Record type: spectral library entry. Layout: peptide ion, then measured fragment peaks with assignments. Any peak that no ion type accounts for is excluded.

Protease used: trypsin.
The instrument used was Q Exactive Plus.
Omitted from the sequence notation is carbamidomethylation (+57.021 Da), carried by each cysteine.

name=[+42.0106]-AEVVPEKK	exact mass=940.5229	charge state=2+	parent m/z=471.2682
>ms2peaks
(70.066; 31) (imm(P))
(72.081; 64) (imm(V))
(84.045; 14) (imm(E-H2O))
(84.081; 63) (imm(K-NH3))
(86.061; 15) (a1)
(102.055; 53) (imm(E))
(114.055; 55) (b1)
(129.102; 57) (y1-H2O)
(130.086; 21) (y1-NH3)
(147.113; 36) (y1)
(199.144; 3) (internal VV)
(201.124; 17) (internal EV-CO)
(227.103; 12) (internal PE)
(229.118; 9) (internal EV)
(243.097; 69) (b2)
(257.197; 6) (y2-H2O)
(275.208; 32) (y2)
(314.171; 15) (a3)
(342.166; 59) (b3)
(355.198; 21) (internal PEK)
(405.740; 19) (y7-H2O^2)
(414.745; 11) (y7^2)
(441.235; 6) (b4)
(483.293; 3) (y4-H2O)
(501.303; 100) (y4)
(582.362; 5) (y5-H2O)
(600.371; 52) (y5)
(699.442; 26) (y6)
(810.470; 5) (y7-H2O)
(828.481; 18) (y7)
Conf.: near certain

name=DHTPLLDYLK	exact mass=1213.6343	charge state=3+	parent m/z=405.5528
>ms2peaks
(86.097; 100) (imm(L/I))
(88.040; 1) (a1)
(110.072; 4) (imm(H))
(129.103; 12) (y1-H2O)
(130.087; 10) (y1-NH3)
(136.076; 19) (imm(Y))
(147.113; 21) (y1)
(183.150; 5) (internal PL-CO)
(211.144; 2) (internal PL)
(229.118; 3) (internal LD)
(242.186; 2) (y2-H2O)
(249.160; 4) (internal YL-CO)
(251.103; 14) (internal DY-CO)
(253.093; 18) (b2)
(260.197; 18) (y2)
(277.153; 1) (internal YL)
(279.098; 13) (internal DY)
(294.180; 2) (internal TPL-H2O)
(312.191; 2) (internal TPL)
(336.131; 9) (b3-H2O)
(354.141; 29) (b3)
(392.181; 13) (internal LDY)
(423.261; 13) (y3)
(451.195; 6) (b4)
(538.288; 35) (y4)
(546.267; 10) (b5-H2O)
(564.278; 22) (b5)
(651.372; 22) (y5)
Conf.: near certain